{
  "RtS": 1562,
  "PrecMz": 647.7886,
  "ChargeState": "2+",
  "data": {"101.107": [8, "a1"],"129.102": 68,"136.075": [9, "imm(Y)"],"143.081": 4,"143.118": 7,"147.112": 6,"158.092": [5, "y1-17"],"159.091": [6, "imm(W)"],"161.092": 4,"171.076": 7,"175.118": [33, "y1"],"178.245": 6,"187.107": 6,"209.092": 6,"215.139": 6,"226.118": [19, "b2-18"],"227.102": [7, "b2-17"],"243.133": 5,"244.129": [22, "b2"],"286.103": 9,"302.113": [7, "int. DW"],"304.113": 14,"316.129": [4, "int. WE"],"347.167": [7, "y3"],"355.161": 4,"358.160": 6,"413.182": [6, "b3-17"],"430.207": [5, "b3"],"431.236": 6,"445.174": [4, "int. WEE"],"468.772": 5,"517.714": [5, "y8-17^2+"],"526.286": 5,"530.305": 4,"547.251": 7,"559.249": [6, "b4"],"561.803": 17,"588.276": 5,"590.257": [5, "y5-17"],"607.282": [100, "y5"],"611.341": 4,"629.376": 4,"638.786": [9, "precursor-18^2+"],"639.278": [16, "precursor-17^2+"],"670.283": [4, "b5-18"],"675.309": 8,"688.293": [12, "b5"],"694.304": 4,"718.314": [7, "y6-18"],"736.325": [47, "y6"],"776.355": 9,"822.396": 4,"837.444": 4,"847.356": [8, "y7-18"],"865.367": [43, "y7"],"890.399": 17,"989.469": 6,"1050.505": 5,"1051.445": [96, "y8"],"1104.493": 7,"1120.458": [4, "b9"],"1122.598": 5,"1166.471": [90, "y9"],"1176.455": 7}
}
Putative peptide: KDWEEPYGDR
ID confidence: 99%
Alternative assignments: nothing close
Mass error: +0.1 ppm
Intensity explained: 67%
Observed mass: 1293.563 Da
Further peaks fit a co-eluting peptide: STDVNTSYYSR (2+, m/z 646.79): 304.113 (b3); 588.276 (y4); 675.309 (y5); 776.355 (y6); 890.399 (y7); 989.469 (y8); 1104.493 (y9)

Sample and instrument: Origin (species): Prevotella intermedia ATCC 25611 = DSM 20706. The digesting enzyme was trypsin. Data were collected on Orbitrap Fusion Lumos.